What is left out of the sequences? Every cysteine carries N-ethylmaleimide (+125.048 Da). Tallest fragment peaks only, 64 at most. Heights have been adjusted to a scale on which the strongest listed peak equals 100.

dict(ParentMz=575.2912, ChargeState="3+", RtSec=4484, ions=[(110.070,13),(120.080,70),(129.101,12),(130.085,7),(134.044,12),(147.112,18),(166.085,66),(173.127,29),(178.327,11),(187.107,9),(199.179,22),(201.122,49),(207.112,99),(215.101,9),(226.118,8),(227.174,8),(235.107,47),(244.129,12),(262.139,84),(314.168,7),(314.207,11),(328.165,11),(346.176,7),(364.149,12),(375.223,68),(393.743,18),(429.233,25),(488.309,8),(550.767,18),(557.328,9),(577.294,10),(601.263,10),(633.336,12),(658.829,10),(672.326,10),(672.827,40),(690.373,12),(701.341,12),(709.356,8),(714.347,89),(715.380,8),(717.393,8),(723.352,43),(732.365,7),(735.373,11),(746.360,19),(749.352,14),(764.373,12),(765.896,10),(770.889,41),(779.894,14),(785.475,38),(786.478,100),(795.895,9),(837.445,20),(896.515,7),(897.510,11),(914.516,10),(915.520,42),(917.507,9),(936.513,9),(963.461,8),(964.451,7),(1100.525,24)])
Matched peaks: 166.085 (y1+ +F) | 749.352 (y12++) | 227.174 (b2+ +LI) | 735.373 (b6+) | 963.461 (b8+ +PM) | 1100.525 (b9+ +H) | 550.767 (b9++) | 672.827 (b11++ +PF) | 723.352 (b12++ +T) | 779.894 (b13++ +L) | 714.347 (b12-H2O++) | 770.889 (b13-H2O++) | 199.179 (a2+) | 328.165 (internal-PFT-H2O) | 346.176 (internal-PFT) | 110.070 (immonium H) | 120.080 (immonium F)
Proposed sequence: LIEQHNPMHPFTLF
Estimated confidence: 99%
Also possible: none
Modified residues: none
Formula: C81H118N20O20S
Calculated monoisotopic mass: 1722.8552 Da
Precursor mass error: -2.0 ppm
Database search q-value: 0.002
Observed mass: 1722.852 Da
Order not shown by the fragments: E3-N6, P7-M8, P10-F11

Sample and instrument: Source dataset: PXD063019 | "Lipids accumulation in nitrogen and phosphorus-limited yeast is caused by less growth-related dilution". The study covers Yarrowia lipolytica and Rhodotorula toruloides. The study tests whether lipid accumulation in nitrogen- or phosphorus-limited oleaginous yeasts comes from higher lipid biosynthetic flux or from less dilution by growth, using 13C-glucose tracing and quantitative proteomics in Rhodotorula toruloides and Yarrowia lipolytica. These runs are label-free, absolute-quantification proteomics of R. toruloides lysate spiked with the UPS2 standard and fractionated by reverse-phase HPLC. Sample conditions: strain: IFO0880; material: cells; method: label-free data-dependent acquisition, Orbitrap Fusion Lumos. Peptides were generated by digestion with trypsin. Ions fragmented via HCD.